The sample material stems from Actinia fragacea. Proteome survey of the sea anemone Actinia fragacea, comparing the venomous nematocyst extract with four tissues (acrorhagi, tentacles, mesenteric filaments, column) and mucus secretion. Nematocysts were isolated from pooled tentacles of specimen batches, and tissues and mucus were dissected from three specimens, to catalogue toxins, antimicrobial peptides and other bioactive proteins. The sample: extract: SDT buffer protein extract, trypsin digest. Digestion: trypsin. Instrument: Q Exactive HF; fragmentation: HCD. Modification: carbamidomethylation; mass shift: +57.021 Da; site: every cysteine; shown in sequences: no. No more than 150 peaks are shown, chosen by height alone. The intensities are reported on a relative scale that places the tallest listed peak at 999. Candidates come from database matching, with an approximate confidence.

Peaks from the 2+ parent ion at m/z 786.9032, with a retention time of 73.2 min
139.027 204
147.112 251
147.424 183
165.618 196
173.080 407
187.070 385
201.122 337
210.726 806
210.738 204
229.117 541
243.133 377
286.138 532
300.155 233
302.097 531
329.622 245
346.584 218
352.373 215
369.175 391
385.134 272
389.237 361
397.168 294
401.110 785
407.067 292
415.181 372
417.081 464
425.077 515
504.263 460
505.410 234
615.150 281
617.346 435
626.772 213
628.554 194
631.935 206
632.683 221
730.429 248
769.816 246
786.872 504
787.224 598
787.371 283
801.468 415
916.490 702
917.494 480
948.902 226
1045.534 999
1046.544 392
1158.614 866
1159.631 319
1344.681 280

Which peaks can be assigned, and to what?
147.11 [y1 +K], 389.24 [y3 +LE], 504.26 [y4 +D], 617.35 [y5 +I], 730.43 [y6 +L], 801.47 [y7 +A], 916.49 [y8 +D], 1045.53 [y9 +E], 1158.61 [y10 +L], 1344.68 [y12 +GE], 229.12 [b2 +LN(deam)], 286.14 [b3 +G], 415.18 [b4 +E], 397.17 [b4-H2O], 201.12 [a2], 187.07 [int GE], 243.13 [int EL], 300.16 [int GEL], 302.10 [int N(deam)GE], 917.49 [y8 iso1], 1046.54 [y9 iso1]

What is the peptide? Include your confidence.
LN(deam)GELEDALIDLEK (very likely)

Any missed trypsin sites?
No missed sites.

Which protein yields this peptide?
Myosin heavy chain, striated muscle-like isoform X1 (LOC116299520, A0A6P8IE54, Actinia tenebrosa), residues 1411 to 1424.

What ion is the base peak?
For m/z 1045.534, the assignment is y9: the last 9 residues (EDALIDLEK), charge 1+.